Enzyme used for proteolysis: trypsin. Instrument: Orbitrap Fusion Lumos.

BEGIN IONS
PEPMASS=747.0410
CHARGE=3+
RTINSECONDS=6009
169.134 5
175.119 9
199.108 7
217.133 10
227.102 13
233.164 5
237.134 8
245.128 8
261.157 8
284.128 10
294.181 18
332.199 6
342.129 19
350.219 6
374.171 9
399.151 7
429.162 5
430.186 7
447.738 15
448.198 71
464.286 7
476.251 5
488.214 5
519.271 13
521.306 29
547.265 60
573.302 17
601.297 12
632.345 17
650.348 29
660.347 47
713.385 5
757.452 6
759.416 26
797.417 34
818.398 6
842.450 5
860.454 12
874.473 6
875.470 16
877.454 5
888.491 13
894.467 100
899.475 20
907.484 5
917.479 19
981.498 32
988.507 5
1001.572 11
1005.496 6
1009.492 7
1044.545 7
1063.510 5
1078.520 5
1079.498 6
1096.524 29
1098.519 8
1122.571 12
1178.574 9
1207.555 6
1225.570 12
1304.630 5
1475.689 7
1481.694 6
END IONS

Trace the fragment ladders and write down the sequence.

Precursor: m/z 747.0410; charge: 3+; neutral mass: 2238.101 Da.

y series | from C-terminus | start H2O + H+ (19.018):
y2 294.181: +275.163 = a mass that would fit F + K
y4 464.286: +170.105 = a mass that would fit A + V, or G + L/I
y5 521.306: +57.020 = G
y6 650.348: +129.042 = E
y7 797.417: +147.069 = F
y8 894.467: +97.050 = P
y9 981.498: +87.031 = S
y10 1096.524: +115.026 = D
y11 1225.570: +129.046 = E
From the last y ion to the whole peptide (MH+): 1013.54 = an open gap

b series, N-terminal end first, starting from the mass of a proton (1.007):
b? 448.198: +447.191 = an open gap
b? 547.265: +99.067 = V
b? 660.347: +113.082 = L/I
b? 759.416: +99.069 = V
b? 860.454: +101.038 = T
b? 917.479: +57.025 = G

From b 917.479, y 1225.570 and the neutral mass: 97.07 = P

Reading, N- to C-terminus: [gap 447.191]VLVTGPEDSPFEG[gap 170.105][gap 275.163] (unresolved stretches are given as masses). Any L could be I.

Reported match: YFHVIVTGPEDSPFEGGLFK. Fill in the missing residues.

YFH weighs 447.191, for the gap of 447.191.
GL weighs 170.106, for the gap of 170.105.
FK weighs 275.163, for the gap of 275.163.
Total: 2238.100 Da calculated, 2238.101 Da from the precursor.

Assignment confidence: 99%
Peaks accounted for:
  199.108 internal PE-CO
  217.133 internal PF-CO
  227.102 internal PE
  237.134 internal HV
  245.128 internal PF
  261.157 y5++
  294.181 y2
  342.129 internal PED
  350.219 internal HVI
  374.171 internal PFE
  399.151 internal GPED
  429.162 internal PEDS
  430.186 b3-H2O
  447.738 y8++
  448.198 b3
  464.286 y4
  488.214 internal PFEGG
  519.271 a4
  521.306 y5
  547.265 b4
  601.297 internal PFEGGL
  650.348 y6
  660.347 b5
  759.416 b6
  797.417 y7
  842.450 b7-H2O
  860.454 b7
  894.467 y8
  899.475 b8-H2O
  917.479 b8
  981.498 y9
  1078.520 y10-H2O
  1079.498 y10-NH3
  1096.524 y10
  1207.555 y11-H2O
  1225.570 y11